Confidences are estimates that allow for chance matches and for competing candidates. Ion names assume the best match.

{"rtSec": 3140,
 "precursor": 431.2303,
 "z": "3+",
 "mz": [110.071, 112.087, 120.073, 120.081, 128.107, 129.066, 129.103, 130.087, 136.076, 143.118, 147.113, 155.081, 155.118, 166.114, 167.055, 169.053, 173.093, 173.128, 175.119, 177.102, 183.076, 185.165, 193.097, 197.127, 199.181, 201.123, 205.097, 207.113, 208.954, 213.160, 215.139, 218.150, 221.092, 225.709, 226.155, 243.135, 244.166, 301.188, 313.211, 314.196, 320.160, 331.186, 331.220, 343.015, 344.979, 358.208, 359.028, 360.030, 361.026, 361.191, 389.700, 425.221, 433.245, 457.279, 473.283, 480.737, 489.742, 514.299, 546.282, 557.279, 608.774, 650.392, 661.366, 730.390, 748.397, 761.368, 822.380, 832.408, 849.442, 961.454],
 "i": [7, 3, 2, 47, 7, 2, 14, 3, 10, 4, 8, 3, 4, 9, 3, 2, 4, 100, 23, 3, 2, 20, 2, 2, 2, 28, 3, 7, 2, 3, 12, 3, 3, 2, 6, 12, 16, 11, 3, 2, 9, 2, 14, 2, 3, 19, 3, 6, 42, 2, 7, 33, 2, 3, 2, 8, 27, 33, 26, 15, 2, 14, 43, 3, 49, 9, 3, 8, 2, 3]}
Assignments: 173.128 (a2), 120.081 (Imm-F), 425.221 (y8 2+), 201.123 (b2), 489.742 (y9 2+), 546.282 (y10 2+), 175.119 (y1), 557.279 (y5-NH3), 331.220 (y2), 215.139 (internal-IE-CO), 243.135 (internal-IE), 166.114 (y2 2+), 761.368 (y7-NH3), 480.737 (y9-H2O 2+), 832.408 (y8-NH3), 389.700 (y7 2+), 177.102 (internal-GF-CO), 205.097 (internal-GF), 112.087 (Imm-R-NH3), 313.211 (y2-H2O), 961.454 (b10), 849.442 (y8), 314.196 (y2-NH3), 129.066 (internal-AG), 361.191 (y6 2+)
What it could be: {"SLIEAGFGADRR": 0.99}
Modifications: none | Chemical formula: C55H90N18O18 | Theoretical neutral mass: 1290.6680 Da | Precursor mass error: +0.8 ppm | Share of listed intensity explained: 51% | Bonds covered: 7 of 11 | Observed mass: 1290.669 Da | Order taken from the database: S1-L2, F7-D10
Looks chimeric with: LSFGVGGPK, charge 2, m/z 431.24; its peaks: 147.113 (y1), 244.166 (y2), 301.188 (y3), 358.208 (y4), 457.279 (y5), 514.299 (y6), 661.366 (y7), 748.397 (y8)

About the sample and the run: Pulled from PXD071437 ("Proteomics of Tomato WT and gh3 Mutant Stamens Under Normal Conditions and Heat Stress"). Sample species: Solanum lycopersicum. Recorded for this sample: strain: Micro-Tom; material: stamens from 10 mm floral buds. Protein cleavage by trypsin. Measured on Q Exactive.